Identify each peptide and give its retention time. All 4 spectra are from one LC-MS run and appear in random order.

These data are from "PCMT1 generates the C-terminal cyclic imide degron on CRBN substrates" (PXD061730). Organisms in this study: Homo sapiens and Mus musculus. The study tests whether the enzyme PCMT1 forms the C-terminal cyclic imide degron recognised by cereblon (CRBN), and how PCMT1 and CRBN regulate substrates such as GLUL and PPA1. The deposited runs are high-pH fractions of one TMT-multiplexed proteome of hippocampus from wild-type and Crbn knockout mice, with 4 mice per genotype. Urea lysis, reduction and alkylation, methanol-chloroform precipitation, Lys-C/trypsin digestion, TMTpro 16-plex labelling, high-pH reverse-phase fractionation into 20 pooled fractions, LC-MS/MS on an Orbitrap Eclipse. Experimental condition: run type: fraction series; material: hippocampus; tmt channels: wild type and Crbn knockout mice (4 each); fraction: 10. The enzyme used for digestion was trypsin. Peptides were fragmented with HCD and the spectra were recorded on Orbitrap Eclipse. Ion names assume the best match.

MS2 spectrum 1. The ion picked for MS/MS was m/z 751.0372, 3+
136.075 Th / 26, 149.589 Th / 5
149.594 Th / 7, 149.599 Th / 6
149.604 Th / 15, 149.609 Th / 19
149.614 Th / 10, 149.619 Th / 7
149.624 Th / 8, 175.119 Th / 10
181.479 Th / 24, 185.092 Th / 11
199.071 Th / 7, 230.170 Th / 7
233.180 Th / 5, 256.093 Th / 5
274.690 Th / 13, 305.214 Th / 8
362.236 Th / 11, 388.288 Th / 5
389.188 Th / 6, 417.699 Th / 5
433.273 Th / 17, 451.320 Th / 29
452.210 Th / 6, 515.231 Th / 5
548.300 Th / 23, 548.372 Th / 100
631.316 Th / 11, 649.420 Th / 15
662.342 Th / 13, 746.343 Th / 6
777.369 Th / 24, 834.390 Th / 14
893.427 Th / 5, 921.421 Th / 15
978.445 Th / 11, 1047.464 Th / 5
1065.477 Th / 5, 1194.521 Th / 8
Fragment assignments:
451.32	y1
548.37	y2
274.69	y2++
649.42	y3
362.24	b1
433.27	b2
548.30	b3
662.34	b4
777.37	b5
834.39	b6
921.42	b7
978.45	b8
1065.48	b9
1194.52	b10
1047.46	b9-H2O
893.43	a7
136.08	Imm-Y
305.21	intact tag
Likeliest peptide: [+304.2071]-GADNDGSGSESGYTTPK[+304.2071] (prob. 99%)
Eluted at 69.7 min

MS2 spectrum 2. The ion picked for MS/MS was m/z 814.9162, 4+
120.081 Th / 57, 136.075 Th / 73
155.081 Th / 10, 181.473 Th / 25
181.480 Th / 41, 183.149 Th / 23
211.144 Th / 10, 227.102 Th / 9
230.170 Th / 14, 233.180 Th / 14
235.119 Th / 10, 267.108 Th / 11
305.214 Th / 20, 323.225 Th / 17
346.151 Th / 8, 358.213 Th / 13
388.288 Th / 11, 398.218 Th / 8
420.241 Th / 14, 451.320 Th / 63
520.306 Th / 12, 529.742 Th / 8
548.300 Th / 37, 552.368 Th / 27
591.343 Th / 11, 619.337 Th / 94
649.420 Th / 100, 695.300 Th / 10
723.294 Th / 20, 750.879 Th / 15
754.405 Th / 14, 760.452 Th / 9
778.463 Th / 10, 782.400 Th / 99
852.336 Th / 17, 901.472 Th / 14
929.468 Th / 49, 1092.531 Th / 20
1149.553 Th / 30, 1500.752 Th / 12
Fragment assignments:
451.32	y1
552.37	y2
649.42	y3
778.46	y4
1500.75	y10
750.88	y10++
420.24	b1
548.30	b3
619.34	b4
782.40	b5
929.47	b6
1092.53	b7
1149.55	b8
760.45	y4-H2O
520.31	a3
591.34	a4
754.41	a5
901.47	a6
155.08	internal GP
183.15	internal PI-CO
211.14	internal PI
227.10	internal PE
235.12	internal HP
267.11	internal EH
358.21	internal PIF
398.22	internal FIH
723.29	internal PEETEH
120.08	Imm-F
136.08	Imm-Y
305.21	intact tag
Likeliest peptide: [+304.2071]-DGAAYFYGPIFIHPEETEHEPTK[+304.2071] (prob. 99%)
Eluted at 145.3 min

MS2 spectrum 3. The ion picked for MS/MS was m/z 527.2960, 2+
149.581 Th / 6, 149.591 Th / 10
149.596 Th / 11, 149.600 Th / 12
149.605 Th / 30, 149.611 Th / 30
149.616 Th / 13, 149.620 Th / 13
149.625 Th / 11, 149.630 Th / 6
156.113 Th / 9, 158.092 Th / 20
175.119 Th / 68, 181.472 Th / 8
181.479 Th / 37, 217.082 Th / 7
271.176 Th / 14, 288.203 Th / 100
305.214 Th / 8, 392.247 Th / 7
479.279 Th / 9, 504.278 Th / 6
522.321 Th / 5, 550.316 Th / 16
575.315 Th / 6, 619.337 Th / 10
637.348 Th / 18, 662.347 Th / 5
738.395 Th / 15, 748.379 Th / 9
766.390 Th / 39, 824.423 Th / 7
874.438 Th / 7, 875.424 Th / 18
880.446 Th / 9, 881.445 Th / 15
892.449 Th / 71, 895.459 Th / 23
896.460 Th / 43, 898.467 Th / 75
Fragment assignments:
175.12	y1
288.20	y2
504.28	y4
575.32	y5
662.35	y6
392.25	b1
479.28	b2
550.32	b3
637.35	b4
766.39	b5
158.09	y1-NH3
271.18	y2-NH3
619.34	b4-H2O
748.38	b5-H2O
522.32	a3
738.40	a5
217.08	internal SE
305.21	intact tag
Likeliest peptide: [+304.2071]-SSASELR (prob. 99%)
Eluted at 43.9 min

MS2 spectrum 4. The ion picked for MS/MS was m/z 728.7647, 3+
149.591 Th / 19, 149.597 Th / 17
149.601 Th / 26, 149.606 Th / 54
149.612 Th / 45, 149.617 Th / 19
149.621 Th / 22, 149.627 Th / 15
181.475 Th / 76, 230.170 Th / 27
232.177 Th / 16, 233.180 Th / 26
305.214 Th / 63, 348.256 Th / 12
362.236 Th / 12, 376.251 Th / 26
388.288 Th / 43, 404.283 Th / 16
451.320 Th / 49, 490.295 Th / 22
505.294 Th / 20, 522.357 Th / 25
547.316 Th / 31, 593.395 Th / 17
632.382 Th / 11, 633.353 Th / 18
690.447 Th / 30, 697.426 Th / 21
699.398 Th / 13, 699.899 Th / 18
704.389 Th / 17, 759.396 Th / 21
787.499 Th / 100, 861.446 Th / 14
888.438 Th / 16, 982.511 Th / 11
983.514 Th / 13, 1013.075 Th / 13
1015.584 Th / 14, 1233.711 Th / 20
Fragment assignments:
451.32	y1
522.36	y2
593.40	y3
690.45	y4
787.50	y5
376.25	b1
505.29	b2
633.35	b3
704.39	b4
699.40	b8++
348.26	a1
305.21	intact tag
699.90	b8++ isotope
Likeliest peptide: [+304.2071]-AEQASSSK[+304.2071]PPAAK[+304.2071] (prob. 99%)
Eluted at 80.3 min